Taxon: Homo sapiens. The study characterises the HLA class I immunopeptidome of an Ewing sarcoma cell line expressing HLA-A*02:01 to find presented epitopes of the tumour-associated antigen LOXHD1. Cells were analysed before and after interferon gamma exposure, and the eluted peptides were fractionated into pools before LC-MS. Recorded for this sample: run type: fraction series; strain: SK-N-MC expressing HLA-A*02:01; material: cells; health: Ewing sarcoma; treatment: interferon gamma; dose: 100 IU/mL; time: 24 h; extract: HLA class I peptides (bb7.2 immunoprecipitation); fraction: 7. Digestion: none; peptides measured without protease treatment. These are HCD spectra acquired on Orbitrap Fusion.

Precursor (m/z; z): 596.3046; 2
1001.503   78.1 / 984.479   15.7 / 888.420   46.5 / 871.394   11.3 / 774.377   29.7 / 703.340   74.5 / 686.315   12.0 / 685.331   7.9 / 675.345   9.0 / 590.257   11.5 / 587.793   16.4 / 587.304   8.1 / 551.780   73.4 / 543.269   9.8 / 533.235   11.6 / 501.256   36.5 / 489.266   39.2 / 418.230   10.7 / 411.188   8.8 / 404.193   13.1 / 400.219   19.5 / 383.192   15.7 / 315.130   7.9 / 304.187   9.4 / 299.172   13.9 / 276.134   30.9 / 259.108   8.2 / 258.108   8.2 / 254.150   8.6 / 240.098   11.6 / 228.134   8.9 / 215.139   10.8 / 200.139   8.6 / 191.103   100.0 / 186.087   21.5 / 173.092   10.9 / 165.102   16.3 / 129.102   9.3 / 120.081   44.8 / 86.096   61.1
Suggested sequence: FQQEGIANITA (prob. 99%)
Mods: none; Chemical formula: C52H82N14O18; Theoretical neutral mass: 1190.5932 Da; Mass error: +1.3 ppm; Intensity explained: 81%; Backbone bonds with an ion: 8 of 10; Source protein: Spectrin alpha chain, non-erythrocytic 1 (SPTAN1, Q13813); Species: Homo sapiens
Assignments: 86.096 = immonium L/I, 120.081 = immonium F, 173.092 = y2-H2O, 186.087 = internal AN, 191.103 = y2, 200.139 = internal NI-CO, 215.139 = internal IT, 228.134 = internal NI, 240.098 = internal QE-H2O, 258.108 = internal QE, 259.108 = b2-NH3, 276.134 = b2, 299.172 = internal IAN, 304.187 = y3, 315.130 = internal QEG, 400.219 = y4-H2O, 404.193 = b3, 418.230 = y4, 489.266 = y5, 533.235 = b4, 587.304 = p-H2O^2+, 587.793 = p-NH3^2+, 590.257 = b5, 675.345 = a6, 685.331 = b6-H2O, 686.315 = b6-NH3, 703.340 = b6, 774.377 = b7, 871.394 = b8-NH3, 888.420 = b8, 984.479 = b9-NH3, 1001.503 = b9